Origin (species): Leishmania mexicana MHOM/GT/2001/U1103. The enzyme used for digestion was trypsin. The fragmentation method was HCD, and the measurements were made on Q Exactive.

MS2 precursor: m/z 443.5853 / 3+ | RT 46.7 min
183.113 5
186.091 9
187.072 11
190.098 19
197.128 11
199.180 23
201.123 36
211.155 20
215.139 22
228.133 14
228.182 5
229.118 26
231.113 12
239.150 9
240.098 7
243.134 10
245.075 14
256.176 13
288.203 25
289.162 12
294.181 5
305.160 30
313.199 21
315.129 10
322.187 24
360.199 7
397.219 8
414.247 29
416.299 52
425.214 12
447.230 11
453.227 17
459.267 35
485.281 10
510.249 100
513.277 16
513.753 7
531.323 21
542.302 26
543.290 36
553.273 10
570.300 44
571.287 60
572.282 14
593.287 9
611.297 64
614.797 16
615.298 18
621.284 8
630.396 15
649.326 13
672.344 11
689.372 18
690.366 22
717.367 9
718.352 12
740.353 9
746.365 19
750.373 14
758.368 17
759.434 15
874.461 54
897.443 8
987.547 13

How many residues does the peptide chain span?
11 residues in total.

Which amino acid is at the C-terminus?
That is lysine (K).

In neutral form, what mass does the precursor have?
Computed: 1327.734 Da. Method: (m/z − 1.00728) × 3.

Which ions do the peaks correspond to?
201.12: a2
229.12: b2
416.30: y3
531.32: y4
542.30: y9-NH3²⁺
630.40: y5
759.43: y6
874.46: y7
987.55: y8

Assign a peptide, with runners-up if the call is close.
VELIDEVDLRK
Assignment confidence: very high
Another precursor seems to contribute: RVGEQFTGMFR, charge 3, m/z 443.22; its peaks: b2 256.18, b3 313.20, y2 322.19, y3 453.23, y4 510.25, b5 570.30, y5 611.30, b6 717.37, y6 758.37